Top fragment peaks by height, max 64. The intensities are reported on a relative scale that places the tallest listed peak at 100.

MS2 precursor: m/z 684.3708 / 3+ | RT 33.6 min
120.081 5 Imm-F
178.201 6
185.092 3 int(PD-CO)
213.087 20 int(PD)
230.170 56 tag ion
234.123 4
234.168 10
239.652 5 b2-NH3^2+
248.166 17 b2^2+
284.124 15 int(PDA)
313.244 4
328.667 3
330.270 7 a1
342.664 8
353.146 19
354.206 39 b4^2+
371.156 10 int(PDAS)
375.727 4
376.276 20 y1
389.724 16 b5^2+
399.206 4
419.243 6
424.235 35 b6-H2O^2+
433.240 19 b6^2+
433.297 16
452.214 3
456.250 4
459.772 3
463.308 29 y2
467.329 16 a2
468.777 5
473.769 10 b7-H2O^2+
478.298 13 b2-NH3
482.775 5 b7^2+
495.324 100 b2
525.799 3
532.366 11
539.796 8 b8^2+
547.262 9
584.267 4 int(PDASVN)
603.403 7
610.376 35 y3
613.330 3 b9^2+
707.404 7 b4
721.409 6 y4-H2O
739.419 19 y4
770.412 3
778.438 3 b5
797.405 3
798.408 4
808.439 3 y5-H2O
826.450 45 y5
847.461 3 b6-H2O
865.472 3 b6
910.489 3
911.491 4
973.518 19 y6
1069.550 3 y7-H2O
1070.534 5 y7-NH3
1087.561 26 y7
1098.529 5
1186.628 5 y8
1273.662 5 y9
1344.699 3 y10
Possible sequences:
1. (tmt)-KHPDASVNFSEFSK(tmt) (0.85)
2. K(tmt)HPDASVNFSEFSK(tmt) (0.10)
Positional isomers that this scan does not fully resolve.
PTMs: a TMT 6/10/11-plex tag on the N-terminus and a TMT 6/10/11-plex tag on K14
Elemental formula: C87[13C]8H145N21[15N]2O27
Error: +0.8 ppm
Backbone bonds with an ion: 11 of 13
Observed mass: 2050.091 Da
Residues the ladder does not order: K1-H2, P3-D4

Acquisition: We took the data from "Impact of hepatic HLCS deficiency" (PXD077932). The sample originates from Mus musculus. Liver lysed in 8 M urea/TEAB, digested with LysC and trypsin, TMT 10-plex labelled, basic pH reverse-phase fractionation into 24 fractions, each run 2 h on Easy nLC 1200 with Orbitrap Fusion Lumos, HCD MS2. The sample: run type: fraction series; material: liver; genotype: Hlcs floxed; time: 24 h fasted; tmt mix: eGFP-injected control and iCre-injected Hlcs liver knockout; fraction: 2. The digestion used trypsin. The fragmentation method was HCD, and the measurements were made on Orbitrap Fusion Lumos.